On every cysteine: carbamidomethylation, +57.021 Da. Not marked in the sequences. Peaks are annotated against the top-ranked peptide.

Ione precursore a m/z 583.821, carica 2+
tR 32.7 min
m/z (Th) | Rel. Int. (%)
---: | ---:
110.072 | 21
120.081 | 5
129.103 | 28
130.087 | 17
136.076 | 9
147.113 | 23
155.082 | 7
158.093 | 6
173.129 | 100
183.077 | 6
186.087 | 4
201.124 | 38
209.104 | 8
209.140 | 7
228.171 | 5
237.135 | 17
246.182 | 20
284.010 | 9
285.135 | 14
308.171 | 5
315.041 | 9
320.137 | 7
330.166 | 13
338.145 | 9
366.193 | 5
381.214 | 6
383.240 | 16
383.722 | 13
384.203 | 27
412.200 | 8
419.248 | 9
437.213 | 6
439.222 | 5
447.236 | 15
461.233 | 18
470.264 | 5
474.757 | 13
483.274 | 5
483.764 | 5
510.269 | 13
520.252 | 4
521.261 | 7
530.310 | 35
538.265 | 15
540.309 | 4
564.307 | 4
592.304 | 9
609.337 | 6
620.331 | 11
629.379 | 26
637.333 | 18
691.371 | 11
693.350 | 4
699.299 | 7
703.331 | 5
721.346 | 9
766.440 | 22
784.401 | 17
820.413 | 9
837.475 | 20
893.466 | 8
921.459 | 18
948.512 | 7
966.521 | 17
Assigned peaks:
| m/z | ion |
|---|---|
| 110.07 | imm H |
| 120.08 | imm F |
| 129.10 | y1-H2O |
| 130.09 | y1-NH3 |
| 147.11 | y1 |
| 173.13 | a2 |
| 201.12 | b2 |
| 209.10 | int(AH) |
| 209.14 | int(HV-CO) |
| 228.17 | y2-H2O |
| 237.14 | int(HV) |
| 246.18 | y2 |
| 285.14 | int(FH) |
| 308.17 | int(AHV) |
| 320.14 | int(EAH-H2O) |
| 330.17 | b3 |
| 338.15 | int(EAH) |
| 383.24 | y3 |
| 383.72 | y6²⁺ |
| 384.20 | int(HVF) |
| 437.21 | int(EAHV) |
| 461.23 | b8²⁺ |
| 474.76 | y8-H2O²⁺ |
| 483.27 | int(VFHV) |
| 483.76 | y8²⁺ |
| 510.27 | a5 |
| 520.25 | b5-H2O |
| 521.26 | int(HVFH) |
| 530.31 | y4 |
| 538.27 | b5 |
| 540.31 | y9²⁺ |
| 609.34 | a6 |
| 629.38 | y5 |
| 637.33 | b6 |
| 766.44 | y6 |
| 784.40 | b7 |
| 837.48 | y7 |
| 893.47 | a8 |
| 921.46 | b8 |
| 948.51 | y8-H2O |
| 966.52 | y8 |
Best hit: SLEAHVFHVK
Confidence: 99%
Alternatives: -
Modified residues: none
Theoretical neutral mass: 1165.6244 Da
Protein: Heat shock 70 kDa protein 6 (HSPA6, P17066)
Location: 543-552
Taxon: Homo sapiens

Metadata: The biological material was derived from Homo sapiens. Method used for fragmentation: HCD.